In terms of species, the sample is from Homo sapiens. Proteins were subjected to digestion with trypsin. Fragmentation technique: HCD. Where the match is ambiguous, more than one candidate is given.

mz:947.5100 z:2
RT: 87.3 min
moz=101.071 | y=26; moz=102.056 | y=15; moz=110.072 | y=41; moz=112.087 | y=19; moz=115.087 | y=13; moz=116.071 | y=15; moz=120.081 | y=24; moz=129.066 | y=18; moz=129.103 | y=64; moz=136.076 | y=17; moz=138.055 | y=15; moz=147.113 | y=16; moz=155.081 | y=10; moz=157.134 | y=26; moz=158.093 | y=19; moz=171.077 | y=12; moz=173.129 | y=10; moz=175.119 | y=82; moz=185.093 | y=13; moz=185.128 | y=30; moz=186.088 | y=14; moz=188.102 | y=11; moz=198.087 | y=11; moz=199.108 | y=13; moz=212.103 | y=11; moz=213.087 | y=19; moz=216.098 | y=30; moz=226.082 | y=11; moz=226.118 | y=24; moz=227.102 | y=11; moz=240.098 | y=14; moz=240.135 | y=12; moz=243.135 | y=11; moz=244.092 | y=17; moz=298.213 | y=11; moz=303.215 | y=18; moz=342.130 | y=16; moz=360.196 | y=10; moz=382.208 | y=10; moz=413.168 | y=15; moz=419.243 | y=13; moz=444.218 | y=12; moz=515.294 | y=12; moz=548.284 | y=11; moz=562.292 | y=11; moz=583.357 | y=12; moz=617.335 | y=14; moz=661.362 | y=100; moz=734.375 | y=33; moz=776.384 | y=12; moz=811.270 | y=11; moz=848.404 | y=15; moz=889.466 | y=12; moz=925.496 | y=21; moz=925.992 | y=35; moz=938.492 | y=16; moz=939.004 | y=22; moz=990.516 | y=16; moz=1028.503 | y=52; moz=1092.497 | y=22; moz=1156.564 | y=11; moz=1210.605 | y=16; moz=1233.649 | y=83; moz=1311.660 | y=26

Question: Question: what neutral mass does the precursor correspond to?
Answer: 1893.005 Da = 2 × (m/z − 1.00728).

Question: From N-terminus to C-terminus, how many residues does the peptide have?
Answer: The peptide has 17 residues.

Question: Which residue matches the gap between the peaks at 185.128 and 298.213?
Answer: Between the peaks lies a gap of 113.085, matching leucine or isoleucine (L/I), for which the residue mass is 113.084.

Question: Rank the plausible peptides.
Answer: ALLERTGYTLDVTTGQR
Match confidence: 99%

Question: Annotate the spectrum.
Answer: 661.36 y6, 1233.65 b11, 175.12 y1, 734.38 y13++, 185.13 b2, 101.07 imm Q, 157.13 a2, 1311.66 y12, 939.00 p-NH3++, 112.09 imm R-NH3, 158.09 y1-NH3, 136.08 imm Y, 938.49 p-H2O++, 1210.61 y11, 990.52 y9, 102.06 imm E, 186.09 internal-GQ, 617.34 b11++, 889.47 y8, 444.22 y4-NH3, 583.36 b5, 776.38 y7, 562.29 y5, 243.14 internal-LE, 298.21 b3, 360.20 y3